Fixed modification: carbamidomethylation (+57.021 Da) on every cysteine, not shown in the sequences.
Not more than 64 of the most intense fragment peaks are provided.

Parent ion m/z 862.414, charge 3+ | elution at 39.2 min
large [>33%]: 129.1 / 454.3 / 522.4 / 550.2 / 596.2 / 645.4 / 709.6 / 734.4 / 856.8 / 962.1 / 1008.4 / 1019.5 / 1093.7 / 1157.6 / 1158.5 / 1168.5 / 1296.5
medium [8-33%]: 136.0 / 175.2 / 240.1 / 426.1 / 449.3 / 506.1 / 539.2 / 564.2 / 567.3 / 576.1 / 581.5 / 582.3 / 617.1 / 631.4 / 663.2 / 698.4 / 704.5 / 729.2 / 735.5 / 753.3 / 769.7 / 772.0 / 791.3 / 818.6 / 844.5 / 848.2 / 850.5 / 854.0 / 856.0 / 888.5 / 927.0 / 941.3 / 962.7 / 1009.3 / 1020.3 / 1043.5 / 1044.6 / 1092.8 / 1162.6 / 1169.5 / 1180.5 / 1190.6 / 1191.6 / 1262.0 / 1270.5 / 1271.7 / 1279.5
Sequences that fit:
1) KPPRSNSLYFVQCCNAITCNR	99%
Modified residues: only the fixed ones | Theoretical neutral mass: 2584.2097 Da | Intensity explained: 50% | Bonds covered: 13 of 20 | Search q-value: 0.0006 | Order not shown by the fragments: K1-P2, P3-R4, S5-Y9, C19-N20
Peak assignments:
645.4  b11++
550.2  y4
596.2  b10++
1168.5  y9
962.1  b16++
856.8  precursor-H2O+++
1008.4  y8
1296.5  y10
522.4  b9++
709.6  b12++
734.4  y6
772.0  y12++
663.2  y5
848.2  y7
136.0  immonium Y
844.5  y13-H2O++
1190.6  b10
1180.5  y19++
1191.6  b10 iso1
1043.5  b9
1009.3  y8 iso1
1169.5  y9 iso1
698.4  y11++
449.3  y3
1044.6  b9 iso1
175.2  y1
1279.5  y10-NH3
735.5  y6 iso1
240.1  b4++

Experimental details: Species: Sus scrofa domesticus. The proteins were cleaved with trypsin. MS/MS fragmentation: HCD. Fragment masses are of low resolution, good to about 0.5 m/z.